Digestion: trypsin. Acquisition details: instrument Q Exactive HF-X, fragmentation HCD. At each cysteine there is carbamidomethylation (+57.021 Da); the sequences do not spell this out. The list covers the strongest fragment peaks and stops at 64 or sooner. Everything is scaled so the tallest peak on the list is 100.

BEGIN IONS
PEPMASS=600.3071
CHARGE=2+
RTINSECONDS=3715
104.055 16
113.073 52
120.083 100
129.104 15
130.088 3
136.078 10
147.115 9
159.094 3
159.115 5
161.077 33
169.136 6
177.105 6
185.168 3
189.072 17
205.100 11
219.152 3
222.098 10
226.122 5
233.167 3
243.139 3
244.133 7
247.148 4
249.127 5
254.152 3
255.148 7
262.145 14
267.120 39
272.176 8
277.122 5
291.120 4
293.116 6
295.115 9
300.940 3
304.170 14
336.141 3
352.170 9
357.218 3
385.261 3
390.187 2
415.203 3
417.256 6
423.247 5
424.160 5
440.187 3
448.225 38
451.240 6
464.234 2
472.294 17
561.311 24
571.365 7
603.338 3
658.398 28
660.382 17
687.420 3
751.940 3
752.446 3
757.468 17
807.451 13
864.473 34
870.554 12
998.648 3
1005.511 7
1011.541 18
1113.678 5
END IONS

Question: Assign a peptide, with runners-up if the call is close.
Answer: GMFGFVIWDK
Confidence: 0.99
Other contenders: none close

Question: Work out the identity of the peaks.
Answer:
104.055  Imm-M
120.083  Imm-F
129.104  y1-H2O
130.088  y1-NH3
147.115  y1
159.094  Imm-W
161.077  a2
177.105  int. FG-CO
189.072  b2
205.100  int. FG
219.152  int. FV-CO
244.133  y2-H2O
247.148  int. FV
262.145  y2
304.170  int. GFV
336.141  b3
352.170  int. FGF
415.203  int. IWD
417.256  int. GFVI
448.225  y3
451.240  int. FGFV
561.311  y4
660.382  y5
807.451  y6
864.473  y7
1011.541  y8
Likely co-fragmented peptide: MYEFLDKLVSVSLPR/3 at m/z 599.67, with y2 272.176, b2 295.115, y3 385.261, b3 424.160, y4 472.294, y5 571.365, y6 658.398, y7 757.468, y8 870.554, y9 998.648, y10 1113.678